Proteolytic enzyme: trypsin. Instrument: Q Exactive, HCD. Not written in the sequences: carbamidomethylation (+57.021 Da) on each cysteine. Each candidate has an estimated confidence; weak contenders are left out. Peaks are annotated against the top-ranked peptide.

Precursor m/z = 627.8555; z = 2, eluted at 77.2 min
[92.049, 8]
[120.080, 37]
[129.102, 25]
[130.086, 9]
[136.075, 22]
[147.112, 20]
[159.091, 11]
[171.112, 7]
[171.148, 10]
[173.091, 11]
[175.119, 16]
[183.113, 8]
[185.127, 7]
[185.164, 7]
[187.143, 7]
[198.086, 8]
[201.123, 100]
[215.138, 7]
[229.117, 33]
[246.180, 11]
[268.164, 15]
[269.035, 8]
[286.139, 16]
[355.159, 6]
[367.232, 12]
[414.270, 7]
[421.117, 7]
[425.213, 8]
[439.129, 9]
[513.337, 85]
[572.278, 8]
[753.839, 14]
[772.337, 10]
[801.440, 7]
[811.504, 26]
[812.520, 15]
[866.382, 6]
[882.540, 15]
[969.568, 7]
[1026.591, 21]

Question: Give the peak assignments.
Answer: 201.123 a2; 513.337 y5; 229.117 b2; 811.504 y8; 129.102 y1-H2O; 1026.591 y11; 147.112 y1; 286.139 b3; 882.540 y9; 268.164 int. IPG; 367.232 int. PGLV; 246.180 y2; 130.086 y1-NH3; 171.112 int. LG; 969.568 y10; 355.159 b4-H2O

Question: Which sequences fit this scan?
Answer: DLGSAGQIPGLVK, probability 0.99

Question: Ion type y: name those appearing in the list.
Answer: y1, y2, y5, y8, y9, y10 and y11.

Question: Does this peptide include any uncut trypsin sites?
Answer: None present.

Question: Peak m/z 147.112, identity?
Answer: At m/z 147.112 the ion is y1, which denotes the last residue (K), charge 1+.